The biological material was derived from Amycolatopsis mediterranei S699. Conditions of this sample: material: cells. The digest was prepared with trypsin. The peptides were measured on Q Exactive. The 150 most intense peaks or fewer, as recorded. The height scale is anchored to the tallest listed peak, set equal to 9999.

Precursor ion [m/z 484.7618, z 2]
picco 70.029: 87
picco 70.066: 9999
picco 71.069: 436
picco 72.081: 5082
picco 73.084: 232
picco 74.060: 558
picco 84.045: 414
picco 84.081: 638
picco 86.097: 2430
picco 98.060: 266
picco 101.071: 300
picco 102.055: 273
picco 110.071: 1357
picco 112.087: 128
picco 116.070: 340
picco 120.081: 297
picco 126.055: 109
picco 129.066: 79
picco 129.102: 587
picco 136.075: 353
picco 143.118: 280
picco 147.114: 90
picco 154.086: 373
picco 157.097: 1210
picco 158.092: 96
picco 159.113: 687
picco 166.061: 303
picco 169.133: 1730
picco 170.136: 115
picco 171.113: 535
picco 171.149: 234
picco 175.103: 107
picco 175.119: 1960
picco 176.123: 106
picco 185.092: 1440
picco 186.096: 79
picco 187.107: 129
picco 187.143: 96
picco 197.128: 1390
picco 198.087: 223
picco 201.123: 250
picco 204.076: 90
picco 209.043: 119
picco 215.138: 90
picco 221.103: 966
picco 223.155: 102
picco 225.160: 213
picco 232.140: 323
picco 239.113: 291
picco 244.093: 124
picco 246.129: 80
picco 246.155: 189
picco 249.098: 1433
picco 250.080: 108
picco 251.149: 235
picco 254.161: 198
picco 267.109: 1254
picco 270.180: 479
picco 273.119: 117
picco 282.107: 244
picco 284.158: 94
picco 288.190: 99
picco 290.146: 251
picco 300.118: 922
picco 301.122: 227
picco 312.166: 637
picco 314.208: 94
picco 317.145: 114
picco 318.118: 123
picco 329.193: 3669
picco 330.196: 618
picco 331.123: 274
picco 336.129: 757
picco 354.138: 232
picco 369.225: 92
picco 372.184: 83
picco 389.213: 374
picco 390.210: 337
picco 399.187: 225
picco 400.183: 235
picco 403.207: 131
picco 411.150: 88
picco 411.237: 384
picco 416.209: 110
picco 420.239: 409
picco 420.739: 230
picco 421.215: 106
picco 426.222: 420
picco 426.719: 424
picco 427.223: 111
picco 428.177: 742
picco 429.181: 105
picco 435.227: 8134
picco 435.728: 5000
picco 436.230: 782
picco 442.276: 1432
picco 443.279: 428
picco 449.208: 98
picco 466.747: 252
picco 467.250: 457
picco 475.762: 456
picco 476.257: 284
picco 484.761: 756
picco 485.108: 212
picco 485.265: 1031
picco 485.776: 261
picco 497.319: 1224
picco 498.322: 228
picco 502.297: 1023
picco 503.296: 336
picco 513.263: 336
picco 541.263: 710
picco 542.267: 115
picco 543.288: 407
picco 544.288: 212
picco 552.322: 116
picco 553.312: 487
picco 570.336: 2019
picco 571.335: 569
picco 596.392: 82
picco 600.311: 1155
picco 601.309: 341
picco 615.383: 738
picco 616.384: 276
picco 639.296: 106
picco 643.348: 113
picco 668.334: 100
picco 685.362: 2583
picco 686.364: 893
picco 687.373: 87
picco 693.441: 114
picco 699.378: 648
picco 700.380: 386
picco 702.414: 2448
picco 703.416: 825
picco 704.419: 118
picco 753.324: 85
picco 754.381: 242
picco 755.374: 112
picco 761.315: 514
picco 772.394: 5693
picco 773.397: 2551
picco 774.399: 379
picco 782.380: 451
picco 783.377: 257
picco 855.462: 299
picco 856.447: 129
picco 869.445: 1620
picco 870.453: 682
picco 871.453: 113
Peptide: VPSDQLPGR
Estimated confidence: 99%
PTMs: none
Chemical formula: C41H69N13O14
Share of listed intensity explained: 68%
Bonds covered: 8 of 8
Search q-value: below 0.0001
Protein: Alanine--tRNA ligase (alaS, A0A9R0NV71)
Location: 731-739
Measured neutral mass: 967.509 Da
Residues whose order the peaks leave open: none
Marked peaks: 70.066 (imm. P), 71.069 (imm. P isotope), 72.081 (imm. V), 73.084 (imm. V isotope), 84.045 (imm. Q-NH3), 86.097 (imm. L/I), 101.071 (imm. Q), 112.087 (imm. R-NH3), 157.097 (PS-CO internal), 158.092 (y_1-NH3), 169.133 (a_2), 170.136 (a_2 isotope), 175.119 (y_1), 176.123 (y_1 isotope), 185.092 (PS internal), 186.096 (PS internal isotope), 197.128 (b_2), 232.140 (y_2), 244.093 (DQ internal), 282.107 (PSD-H2O internal), 284.158 (b_3), 300.118 (PSD internal), 301.122 (PSD internal isotope), 312.166 (y_3-NH3), 329.193 (y_3), 330.196 (y_3 isotope), 331.123 (SDQ internal), 399.187 (b_4), 426.222 (y_8-H2O²⁺), 426.719 (y_8-H2O²⁺ isotope), 427.223 (y_8-H2O²⁺ 2nd isotope), 428.177 (PSDQ internal), 429.181 (PSDQ internal isotope), 435.227 (y_8²⁺), 435.728 (y_8²⁺ isotope), 436.230 (y_8²⁺ 2nd isotope), 442.276 (y_4), 443.279 (y_4 isotope), 484.761 (precursor²⁺), 541.263 (PSDQL internal), 542.267 (PSDQL internal isotope), 553.312 (y_5-NH3), 570.336 (y_5), 571.335 (y_5 isotope), 668.334 (y_6-NH3), 685.362 (y_6), 686.364 (y_6 isotope), 687.373 (y_6 2nd isotope), 754.381 (y_7-H2O), 755.374 (y_7-NH3), 772.394 (y_7), 773.397 (y_7 isotope), 774.399 (y_7 2nd isotope), 869.445 (y_8), 870.453 (y_8 isotope), 871.453 (y_8 2nd isotope)
Probably mixed in: EHSILVDR/2 at m/z 484.76, with 267.109 (b_2), 290.146 (y_2), 354.138 (b_3), 389.213 (y_3), 502.297 (y_4), 615.383 (y_5), 702.414 (y_6)